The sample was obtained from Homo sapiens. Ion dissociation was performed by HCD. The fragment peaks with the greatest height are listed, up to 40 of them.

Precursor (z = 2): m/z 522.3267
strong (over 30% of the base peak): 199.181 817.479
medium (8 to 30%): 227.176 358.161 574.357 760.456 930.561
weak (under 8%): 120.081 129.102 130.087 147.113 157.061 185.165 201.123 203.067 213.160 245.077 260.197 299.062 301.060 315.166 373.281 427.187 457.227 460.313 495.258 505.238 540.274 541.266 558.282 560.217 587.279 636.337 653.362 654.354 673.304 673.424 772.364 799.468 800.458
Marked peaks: [(147.113, "y1+"), (260.197, "y2+"), (373.281, "y3+"), (460.313, "y4+"), (574.357, "y5+"), (673.424, "y6+"), (760.456, "y7+"), (817.479, "y8+"), (930.561, "y9+"), (227.176, "b2+"), (129.102, "y1-H2O+"), (130.087, "y1-NH3+"), (799.468, "y8-H2O+"), (800.458, "y8-NH3+"), (653.362, "b7-H2O+"), (199.181, "a2+"), (201.123, "SL internal"), (315.166, "NSL internal")]
Peptide call: LLGSVNSLLK, 99%
Modifications: none
Calculated mass: 1042.6386 Da
Mass error: +0.2 ppm
Matched intensity: 75%
Protein match: Nucleotide exchange factor SIL1 (SIL1, Q9H173)
Species: Homo sapiens
Residues whose order the peaks leave open: none